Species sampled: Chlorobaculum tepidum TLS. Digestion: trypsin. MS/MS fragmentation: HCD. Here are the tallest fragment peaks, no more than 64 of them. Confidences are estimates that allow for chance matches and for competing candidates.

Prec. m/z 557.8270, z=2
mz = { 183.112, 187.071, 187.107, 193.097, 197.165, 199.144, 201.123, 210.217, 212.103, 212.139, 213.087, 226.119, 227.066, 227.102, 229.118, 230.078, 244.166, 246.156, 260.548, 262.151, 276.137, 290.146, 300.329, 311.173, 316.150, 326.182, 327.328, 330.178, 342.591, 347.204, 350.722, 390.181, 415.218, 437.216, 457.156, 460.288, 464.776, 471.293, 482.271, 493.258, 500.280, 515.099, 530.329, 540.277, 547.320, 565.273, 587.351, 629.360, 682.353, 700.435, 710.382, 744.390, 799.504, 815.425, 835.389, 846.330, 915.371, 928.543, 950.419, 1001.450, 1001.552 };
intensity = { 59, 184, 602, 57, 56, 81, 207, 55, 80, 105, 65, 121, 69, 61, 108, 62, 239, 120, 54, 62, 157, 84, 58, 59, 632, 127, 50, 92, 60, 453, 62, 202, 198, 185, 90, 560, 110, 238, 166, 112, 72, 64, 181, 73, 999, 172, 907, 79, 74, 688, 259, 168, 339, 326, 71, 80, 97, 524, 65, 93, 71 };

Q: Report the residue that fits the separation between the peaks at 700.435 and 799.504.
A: A residue mass of 99.068, that of valine (V), matches the observed gap of 99.069.

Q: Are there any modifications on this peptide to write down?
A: The answer is no.

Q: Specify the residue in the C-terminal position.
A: Lysine (K).

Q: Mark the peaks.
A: b2 = 187.11 | y2 = 244.17 | b3 = 316.15 | y7^2 = 350.72 | b4 = 415.22 | y9^2 = 464.78 | y5 = 530.33 | y6 = 587.35 | y7 = 700.44 | y8 = 799.50 | y9 = 928.54

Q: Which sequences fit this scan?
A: SVEVLGGTKPK
Estimated confidence: 0.99
Probably co-isolated: M[Oxidation]KNPDEDNYSITAR (3+, m/z 557.25): y2 = 246.16 | b2 = 276.14 | y3 = 347.20 | b3 = 390.18 | y4 = 460.29 | y5 = 547.32 | y6 = 710.38 | b7 = 846.33